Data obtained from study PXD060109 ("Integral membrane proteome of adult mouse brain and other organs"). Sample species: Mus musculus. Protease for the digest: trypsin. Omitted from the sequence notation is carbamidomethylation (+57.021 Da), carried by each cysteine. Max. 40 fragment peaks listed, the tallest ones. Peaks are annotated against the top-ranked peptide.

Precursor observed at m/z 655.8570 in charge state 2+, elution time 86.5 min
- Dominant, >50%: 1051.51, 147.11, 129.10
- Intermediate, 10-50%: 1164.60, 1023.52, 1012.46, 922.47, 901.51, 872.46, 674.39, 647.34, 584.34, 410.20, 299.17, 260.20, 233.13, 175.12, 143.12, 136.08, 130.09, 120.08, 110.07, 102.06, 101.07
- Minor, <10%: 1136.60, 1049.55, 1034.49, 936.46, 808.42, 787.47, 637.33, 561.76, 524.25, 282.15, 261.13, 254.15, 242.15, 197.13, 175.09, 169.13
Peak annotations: [(147.11, "y1"), (260.20, "y2"), (674.39, "y5"), (787.47, "y6"), (901.51, "y7"), (282.15, "b3"), (410.20, "b4"), (524.25, "b5"), (637.33, "b6"), (922.47, "b8"), (1051.51, "b9"), (1164.60, "b10"), (129.10, "y1-H2O"), (130.09, "y1-NH3"), (1034.49, "b9-NH3"), (254.15, "a3"), (1023.52, "a9"), (647.34, "prec-NH3++"), (242.15, "LQ internal"), (299.17, "GLQ internal"), (101.07, "immonium Q"), (102.06, "immonium E")]
Plausible peptides:
* (-17.03)-QGLQNLREEIK (prob. 0.99)
Modified residues: cyclisation to pyroglutamate on the N-terminus
Error: +0.3 ppm
Intensity explained: 71%
From protein: Syntaxin-4 (Stx4, P70452)
Protein positions: 81-91
Taxon: Mus musculus
Precursor neutral mass: 1309.699 Da
Order not shown by the fragments: Q1-L3, R7-E8